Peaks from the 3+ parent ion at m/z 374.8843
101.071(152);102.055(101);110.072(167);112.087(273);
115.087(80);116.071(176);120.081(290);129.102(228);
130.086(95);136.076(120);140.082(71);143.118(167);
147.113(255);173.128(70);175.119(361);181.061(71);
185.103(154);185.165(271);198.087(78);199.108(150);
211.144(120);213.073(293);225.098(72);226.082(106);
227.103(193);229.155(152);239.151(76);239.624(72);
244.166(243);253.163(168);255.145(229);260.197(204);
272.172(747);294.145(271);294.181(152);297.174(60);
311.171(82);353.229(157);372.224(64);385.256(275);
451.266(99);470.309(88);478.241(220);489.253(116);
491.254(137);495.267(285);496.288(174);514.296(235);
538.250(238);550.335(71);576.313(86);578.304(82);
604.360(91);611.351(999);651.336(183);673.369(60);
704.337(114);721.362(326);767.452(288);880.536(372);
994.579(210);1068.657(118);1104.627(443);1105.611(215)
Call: QNLRPEIPR
Confidence: confident, 99%
Precursor mass error: +0.5 ppm | Backbone bonds with an ion: 8 of 8 | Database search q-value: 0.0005 | Order not shown by the fragments: none
Explained peaks: y1 at 175.119 | y2 at 272.172 | y3 at 385.256 | y4 at 514.296 | y5 at 611.351 | y6 at 767.452 | y7 at 880.536 | y7^3+ at 294.181 | y8 at 994.579 | y2-17 at 255.145 | y4-18 at 496.288 | y5-18^2+ at 297.174 | b2-18 at 225.098 | b2-17 at 226.082 | b4-17 at 495.267 | b6-17 at 721.362 | a1 at 101.071 | imm E at 102.055 | imm R-17 at 112.087

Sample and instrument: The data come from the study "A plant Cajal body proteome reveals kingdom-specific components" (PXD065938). The sample is from Nicotiana benthamiana. Formaldehyde-fixed leaves; FANS then FAPS of CoilinA-GFP particles, ultracentrifugation; or TurboID biotin labelling with streptavidin enrichment. SDS-PAGE in-gel digestion, C18 StageTips; nanoLC-MS/MS on Exploris 480 (top20 HCD) or Q Exactive HF (top7). Recorded for this sample: material: leaf; extract: streptavidin-enriched biotinylated proteins; treatment: biotin labelling; method: Q Exactive HF, top7; pooled peak list. Proteins were cut into peptides with trypsin. The peak lists were processed by MaxQuant, which moves fragments of known charge to their 1+ m/z.